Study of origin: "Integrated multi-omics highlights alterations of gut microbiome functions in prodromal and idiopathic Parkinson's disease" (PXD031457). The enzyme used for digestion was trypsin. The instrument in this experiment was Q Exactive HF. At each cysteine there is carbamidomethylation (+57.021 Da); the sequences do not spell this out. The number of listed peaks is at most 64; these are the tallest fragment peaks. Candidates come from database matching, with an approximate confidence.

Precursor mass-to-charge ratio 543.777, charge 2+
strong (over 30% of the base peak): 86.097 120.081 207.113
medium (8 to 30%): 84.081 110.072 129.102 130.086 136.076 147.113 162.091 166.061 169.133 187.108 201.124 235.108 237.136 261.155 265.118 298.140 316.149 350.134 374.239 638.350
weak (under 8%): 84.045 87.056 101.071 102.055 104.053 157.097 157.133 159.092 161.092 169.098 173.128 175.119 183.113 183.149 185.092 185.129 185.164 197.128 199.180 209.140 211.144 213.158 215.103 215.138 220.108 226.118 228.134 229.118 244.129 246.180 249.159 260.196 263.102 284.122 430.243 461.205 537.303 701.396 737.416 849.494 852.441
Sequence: SFDVTYLNK [99%]
Modified residues: none; Monoisotopic mass: 1085.5393 Da; Bonds covered: 7 of 8; Neutral mass: 1085.539 Da; Residues the ladder does not order: S1-F2
Fragment ions: 147.113 = y1+; 261.155 = y2+; 374.239 = y3+; 537.303 = y4+; 638.350 = y5+; 737.416 = y6+; 852.441 = y7+; 235.108 = b2+; 350.134 = b3+; 129.102 = y1-H2O+; 130.086 = y1-NH3+; 244.129 = y2-NH3+; 207.113 = a2+; 173.128 = internal VT-CO; 183.113 = internal VT-H2O; 187.108 = internal DV-CO; 201.124 = internal VT; 215.103 = internal DV; 228.134 = internal LN; 263.102 = internal FD; 265.118 = internal TY; 298.140 = internal DVT-H2O; 316.149 = internal DVT; 84.081 = imm(K-NH3); 86.097 = imm(L/I); 87.056 = imm(N); 120.081 = imm(F); 136.076 = imm(Y)